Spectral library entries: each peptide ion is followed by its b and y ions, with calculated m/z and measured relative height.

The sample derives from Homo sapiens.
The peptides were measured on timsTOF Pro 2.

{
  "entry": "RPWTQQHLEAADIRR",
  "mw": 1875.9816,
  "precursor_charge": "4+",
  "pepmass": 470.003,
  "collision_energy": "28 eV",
  "ms2": [[222.656,658,"y3++"],[254.161,451,"b2+"],[331.220,408,"y2+"],[415.728,634,"y7++"],[440.240,838,"b3+"],[444.304,91,"y3+"],[467.736,560,"b7++"],[472.270,807,"y8++"],[524.278,570,"b8++"],[540.799,999,"y9++"],[541.288,250,"b4+"],[559.331,329,"y4+"],[588.799,594,"b9++"],[604.828,639,"y10++"],[624.318,387,"b10++"],[659.836,536,"b11++"],[669.347,566,"b5+"],[701.405,417,"y6+"],[717.350,466,"b12++"],[797.405,414,"b6+"],[830.448,408,"y7+"],[934.464,238,"b7+"],[943.532,305,"y8+"],[1047.548,174,"b8+"]]
}

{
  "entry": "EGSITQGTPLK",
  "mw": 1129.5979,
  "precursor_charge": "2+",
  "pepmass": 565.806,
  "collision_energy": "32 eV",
  "ms2": [[260.197,706,"y2+"],[274.103,950,"b3+"],[357.250,551,"y3+"],[458.297,528,"y4+"],[515.319,999,"y5+"],[643.377,591,"y6+"],[744.425,382,"y7+"],[857.509,915,"y8+"]]
}

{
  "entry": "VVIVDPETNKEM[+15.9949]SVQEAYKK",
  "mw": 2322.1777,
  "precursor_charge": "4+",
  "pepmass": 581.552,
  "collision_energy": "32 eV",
  "ms2": [[312.228,480,"b3+"],[438.271,536,"y3+"],[526.324,574,"b5+"],[550.276,634,"y9++"],[638.351,425,"y5+"],[686.345,439,"b12++"],[766.409,512,"y6+"],[779.395,331,"b14++"],[786.390,484,"y13++"],[899.438,449,"y15++"],[956.951,999,"y16++"],[1006.486,317,"y17++"],[1228.588,237,"y10+"]]
}